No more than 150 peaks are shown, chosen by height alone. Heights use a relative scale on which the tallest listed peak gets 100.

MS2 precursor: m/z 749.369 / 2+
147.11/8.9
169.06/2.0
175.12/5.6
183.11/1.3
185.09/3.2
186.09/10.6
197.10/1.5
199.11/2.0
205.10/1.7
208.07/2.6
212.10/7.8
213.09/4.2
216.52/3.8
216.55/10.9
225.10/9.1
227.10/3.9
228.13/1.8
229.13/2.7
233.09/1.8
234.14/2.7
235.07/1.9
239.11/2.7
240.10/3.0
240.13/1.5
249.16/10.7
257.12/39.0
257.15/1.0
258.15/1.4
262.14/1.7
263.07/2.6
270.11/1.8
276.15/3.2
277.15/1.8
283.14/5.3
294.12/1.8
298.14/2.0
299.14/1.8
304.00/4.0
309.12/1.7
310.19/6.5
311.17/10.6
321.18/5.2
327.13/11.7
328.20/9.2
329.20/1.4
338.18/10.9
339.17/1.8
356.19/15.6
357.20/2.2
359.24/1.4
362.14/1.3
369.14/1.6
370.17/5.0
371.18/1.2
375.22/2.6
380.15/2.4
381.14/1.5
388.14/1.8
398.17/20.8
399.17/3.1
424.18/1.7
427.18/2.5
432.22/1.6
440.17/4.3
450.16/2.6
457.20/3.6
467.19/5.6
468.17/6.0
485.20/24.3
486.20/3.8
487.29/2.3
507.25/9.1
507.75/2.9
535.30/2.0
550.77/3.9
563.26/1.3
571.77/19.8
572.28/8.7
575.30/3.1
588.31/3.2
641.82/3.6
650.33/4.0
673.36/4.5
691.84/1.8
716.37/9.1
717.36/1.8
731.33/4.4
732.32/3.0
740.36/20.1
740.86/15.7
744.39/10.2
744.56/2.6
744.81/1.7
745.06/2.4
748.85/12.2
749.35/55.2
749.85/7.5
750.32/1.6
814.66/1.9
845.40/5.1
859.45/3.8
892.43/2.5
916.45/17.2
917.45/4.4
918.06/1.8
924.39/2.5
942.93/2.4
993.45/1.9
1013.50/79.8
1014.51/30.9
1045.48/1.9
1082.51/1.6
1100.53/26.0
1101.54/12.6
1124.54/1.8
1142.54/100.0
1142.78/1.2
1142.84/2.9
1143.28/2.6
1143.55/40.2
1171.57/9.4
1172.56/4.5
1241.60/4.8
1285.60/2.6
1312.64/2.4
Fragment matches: 175.12 y1 | 432.22 y3 | 588.31 y5 | 716.37 y7 | 845.40 y8 | 916.45 y9 | 1045.48 y10 | 1142.54 y11 | 571.77 y11 2+ | 1241.60 y12 | 1312.64 y13 | 186.09 b2 | 257.12 b3 | 356.19 b4 | 1124.54 y11-H2O | 563.26 y11-NH3 2+ | 169.06 b2-NH3 | 239.11 b3-H2O | 240.10 b3-NH3 | 338.18 b4-H2O | 339.17 b4-NH3 | 892.43 b10-H2O | 229.13 a3 | 328.20 a4 | 740.36 p-H2O 2+ | 228.13 internal GAV | 298.14 internal PEA | 427.18 internal PEAE | 329.20 a4 M+1 | 357.20 b4 M+1 | 572.28 y11 2+ M+1 | 740.86 p-H2O 2+ M+1 | 917.45 y9 M+1
Best match: QGAVPEAEGAGVQER
Certainty: 0.99
Modified residues: none
Elemental formula: C61H100N20O24
Theoretical neutral mass: 1496.7219 Da
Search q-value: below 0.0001
Protein: Solute carrier family 38 member 10 (SLC38A10, A0A3Q1LQW5)
Location: 830-844
Order not shown by the fragments: Q1-G2, G9-A10, G11-V12, Q13-E14
Likely co-fragmented peptide: DPNASPGDAGEQAIR, 2+, precursor 749.35. Ions: 213.09 b2 | 327.13 b3 | 359.24 y3 | 398.17 b4 | 485.20 b5 | 487.29 y4 | 744.39 y7 | 1013.50 y10 | 1100.53 y11 | 1171.57 y12 | 1285.60 y13

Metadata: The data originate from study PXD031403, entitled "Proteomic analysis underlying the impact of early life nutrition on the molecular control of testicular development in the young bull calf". organism=Bos taurus. Conditions of this sample: material: testes parenchyma. Digestion protease: trypsin. The mass spectrometer used was Q Exactive, with HCD as the fragmentation method.